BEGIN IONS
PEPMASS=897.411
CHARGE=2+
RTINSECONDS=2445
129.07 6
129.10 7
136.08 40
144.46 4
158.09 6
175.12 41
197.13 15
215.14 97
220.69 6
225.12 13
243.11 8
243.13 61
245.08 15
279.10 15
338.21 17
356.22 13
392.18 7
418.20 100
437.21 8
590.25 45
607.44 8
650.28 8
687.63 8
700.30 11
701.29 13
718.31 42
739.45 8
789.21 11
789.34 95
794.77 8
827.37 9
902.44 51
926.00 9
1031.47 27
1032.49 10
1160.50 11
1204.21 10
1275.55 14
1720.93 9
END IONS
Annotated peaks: y1 +R = 175.12 | y4 +GAD = 418.20 | y6 +GD = 590.25 | y7 +Q = 718.31 | y8 +A = 789.34 | y9 +L = 902.44 | y10 +E = 1031.47 | y12 +DE = 1275.55 | b2 +EI = 243.13 | b3 +L = 356.22 | y1-NH3 = 158.09 | y7-H2O = 700.30 | y7-NH3 = 701.29 | b2-H2O = 225.12 | b3-H2O = 338.21 | a2 = 215.14 | int. GA = 129.07 | int. DE = 245.08 | int. YD = 279.10 | int. LYD = 392.18 | immonium Y = 136.08
Proposed sequence: EILYDEELAQGDGADR
Match confidence: 99%
PTMs: none; Theoretical neutral mass: 1792.8115 Da; Explained intensity: 82%; Source protein: Polyglutamylase complex subunit TTLL1 (TTLL1, O95922); Organism: Homo sapiens; Neutral mass: 1792.807 Da; Order not fixed by the main ion series: E1-I2, D5-E6, G11-D12, G13-D15

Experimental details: Sampled organism(s): Homo sapiens. MS2 fragmentation method: HCD.